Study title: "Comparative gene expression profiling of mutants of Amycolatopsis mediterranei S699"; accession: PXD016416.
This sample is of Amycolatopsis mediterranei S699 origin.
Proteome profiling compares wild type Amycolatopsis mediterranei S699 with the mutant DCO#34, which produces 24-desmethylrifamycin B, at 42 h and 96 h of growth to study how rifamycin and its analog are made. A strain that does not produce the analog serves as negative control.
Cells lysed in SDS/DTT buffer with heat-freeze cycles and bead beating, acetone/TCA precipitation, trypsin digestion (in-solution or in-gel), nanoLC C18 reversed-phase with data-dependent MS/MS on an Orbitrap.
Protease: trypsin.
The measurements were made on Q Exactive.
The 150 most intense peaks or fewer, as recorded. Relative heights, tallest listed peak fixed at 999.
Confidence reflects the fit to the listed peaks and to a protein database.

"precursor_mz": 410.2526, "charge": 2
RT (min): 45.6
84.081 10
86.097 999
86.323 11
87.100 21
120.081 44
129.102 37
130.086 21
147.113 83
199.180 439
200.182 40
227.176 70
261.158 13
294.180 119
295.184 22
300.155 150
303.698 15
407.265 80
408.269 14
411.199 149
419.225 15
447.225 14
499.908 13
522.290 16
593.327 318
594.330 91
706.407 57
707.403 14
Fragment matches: y(1) +K 147.113; y(2) +F 294.180; y(3) +L 407.265; y(4) +D 522.290; y(5) +A 593.327; y(6) +I 706.407; b(2) +LI 227.176; y(1)-H2O 129.102; y(1)-NH3 130.086; a(2) 199.180; int. LF 261.158; int. IAD 300.155; int. ADLF 447.225; immonium K-NH3 84.081; immonium L/I 86.097; immonium F 120.081; immonium L/I M+1 87.100; a(2) M+1 200.182; y(2) M+1 295.184; y(3) M+1 408.269; y(5) M+1 594.330
Rank 1: LIADLFK [99%]
Chemical formula: C40H66N8O10; Calculated monoisotopic mass: 818.4902 Da; Precursor mass error: +0.6 ppm; Share of listed intensity explained: 92%; Bonds covered: 6 of 6; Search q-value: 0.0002; Measured neutral mass: 818.491 Da; Order taken from the database: none